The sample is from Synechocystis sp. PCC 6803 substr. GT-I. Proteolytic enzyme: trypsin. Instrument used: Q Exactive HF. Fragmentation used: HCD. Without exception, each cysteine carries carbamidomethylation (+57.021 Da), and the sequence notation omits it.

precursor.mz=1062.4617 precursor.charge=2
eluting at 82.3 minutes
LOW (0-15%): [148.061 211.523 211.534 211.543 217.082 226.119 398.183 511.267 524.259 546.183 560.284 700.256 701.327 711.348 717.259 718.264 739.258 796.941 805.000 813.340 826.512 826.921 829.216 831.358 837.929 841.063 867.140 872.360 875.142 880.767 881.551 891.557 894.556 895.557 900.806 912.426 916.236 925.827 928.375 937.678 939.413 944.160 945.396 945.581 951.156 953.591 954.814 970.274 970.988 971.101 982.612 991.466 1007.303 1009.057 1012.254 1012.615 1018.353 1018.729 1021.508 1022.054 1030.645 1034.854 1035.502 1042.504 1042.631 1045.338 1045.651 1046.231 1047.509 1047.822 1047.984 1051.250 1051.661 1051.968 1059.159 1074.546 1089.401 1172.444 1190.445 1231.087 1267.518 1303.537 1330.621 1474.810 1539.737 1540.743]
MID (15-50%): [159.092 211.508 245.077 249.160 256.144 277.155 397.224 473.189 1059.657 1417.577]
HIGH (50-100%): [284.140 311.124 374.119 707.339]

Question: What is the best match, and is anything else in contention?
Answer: DEEVN(+0.98)EWDATLNPWLYE, probability 95%

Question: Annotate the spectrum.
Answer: 311.124 -> y2; 374.119 -> b3; 707.339 -> y5; 159.092 -> immonium W; 245.077 -> b2; 397.224 -> int PWL; 473.189 -> b4; 1417.577 -> b12; 148.061 -> y1; 398.183 -> int NPW; 217.082 -> a2; 511.267 -> int LNPW; 717.259 -> b6; 1172.444 -> b10-H2O; 560.284 -> int PWLY; 1089.401 -> b9; 1303.537 -> b11; 1190.445 -> b10; 546.183 -> int N(+0.98)EWD

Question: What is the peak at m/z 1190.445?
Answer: Identity of m/z 1190.445: b10 - the first 10 residues (DEEVNEWDAT), charge 1+.